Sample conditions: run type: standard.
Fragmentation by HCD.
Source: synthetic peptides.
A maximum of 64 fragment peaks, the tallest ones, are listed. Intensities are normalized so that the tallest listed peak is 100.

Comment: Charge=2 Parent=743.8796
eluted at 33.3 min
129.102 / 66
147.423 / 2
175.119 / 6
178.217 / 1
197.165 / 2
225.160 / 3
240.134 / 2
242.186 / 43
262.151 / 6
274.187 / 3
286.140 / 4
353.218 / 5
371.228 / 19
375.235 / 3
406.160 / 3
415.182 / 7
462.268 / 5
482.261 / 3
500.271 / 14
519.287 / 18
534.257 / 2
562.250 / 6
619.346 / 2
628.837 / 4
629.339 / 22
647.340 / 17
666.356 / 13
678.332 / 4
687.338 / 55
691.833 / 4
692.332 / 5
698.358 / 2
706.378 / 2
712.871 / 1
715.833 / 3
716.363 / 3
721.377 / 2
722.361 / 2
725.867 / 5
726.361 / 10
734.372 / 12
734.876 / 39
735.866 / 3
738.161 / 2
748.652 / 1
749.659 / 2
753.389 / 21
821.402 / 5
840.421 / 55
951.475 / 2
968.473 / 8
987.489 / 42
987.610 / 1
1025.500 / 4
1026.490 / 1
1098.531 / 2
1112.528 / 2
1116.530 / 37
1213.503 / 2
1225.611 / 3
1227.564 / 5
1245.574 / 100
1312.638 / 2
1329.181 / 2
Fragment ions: {"y1": 175.119, "y2": 262.151, "y3": 375.235, "y4": 462.268, "y5": 519.287, "y6": 666.356, "y7": 753.389, "y8": 840.421, "y9": 987.489, "y10": 1116.530, "y11": 1245.574, "y12 2+": 687.338, "b2": 242.186, "b3": 371.228, "b4": 500.271, "b5": 647.340, "b6": 734.372, "b7": 821.402, "b8": 968.473, "b9": 1025.500, "b10": 1112.528, "b11": 1225.611, "b12": 1312.638, "y11-H2O": 1227.564, "y12-H2O 2+": 678.332, "b2-NH3": 225.160, "b3-H2O": 353.218, "b4-H2O": 482.261, "b6-H2O": 716.363, "a5": 619.346, "a6": 706.378, "parent-H2O 2+": 734.876, "internal EEF": 406.160, "internal KEEF": 534.257}
Call: LKEEFSSFGSISR, very strong
Modifications: none
Monoisotopic mass: 1485.7464 Da
Precursor error: -1.2 ppm
Matched intensity: 77%
Observed mass: 1485.745 Da